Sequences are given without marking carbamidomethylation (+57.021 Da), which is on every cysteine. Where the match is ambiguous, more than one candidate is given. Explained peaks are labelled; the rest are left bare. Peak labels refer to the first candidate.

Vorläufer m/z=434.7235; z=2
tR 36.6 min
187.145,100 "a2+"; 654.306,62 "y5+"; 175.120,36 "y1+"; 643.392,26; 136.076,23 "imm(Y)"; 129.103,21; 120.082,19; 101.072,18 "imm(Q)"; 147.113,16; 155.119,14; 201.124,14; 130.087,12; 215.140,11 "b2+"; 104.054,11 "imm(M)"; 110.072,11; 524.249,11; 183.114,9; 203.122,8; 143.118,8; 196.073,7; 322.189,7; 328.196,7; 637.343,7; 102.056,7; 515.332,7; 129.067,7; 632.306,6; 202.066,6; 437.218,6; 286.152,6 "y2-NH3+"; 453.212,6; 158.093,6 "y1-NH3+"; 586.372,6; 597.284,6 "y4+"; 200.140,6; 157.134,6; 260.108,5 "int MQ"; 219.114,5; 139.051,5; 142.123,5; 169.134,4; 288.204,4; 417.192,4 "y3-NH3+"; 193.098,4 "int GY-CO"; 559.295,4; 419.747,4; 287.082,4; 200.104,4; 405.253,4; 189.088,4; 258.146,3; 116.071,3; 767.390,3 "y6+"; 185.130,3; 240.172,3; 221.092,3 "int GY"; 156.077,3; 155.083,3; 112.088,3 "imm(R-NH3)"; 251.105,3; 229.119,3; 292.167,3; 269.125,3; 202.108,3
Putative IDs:
1. TLGYMQR (confidence 99%)
Modified residues: none | Formula: C37H61N11O11S | Precursor error: +6.0 ppm | Matched intensity: 47% | Bond coverage: 4 of 6 | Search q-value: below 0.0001 | Observed mass: 867.432 Da | Stretches of unproven order: Y4-Q6

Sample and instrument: Species sampled: Candida albicans. Recorded for this sample: material: isolated mitochondria; extract: FASP trypsin digest. Digestion enzyme: trypsin. Precursors were fragmented using HCD; instrument: LTQ Orbitrap Elite.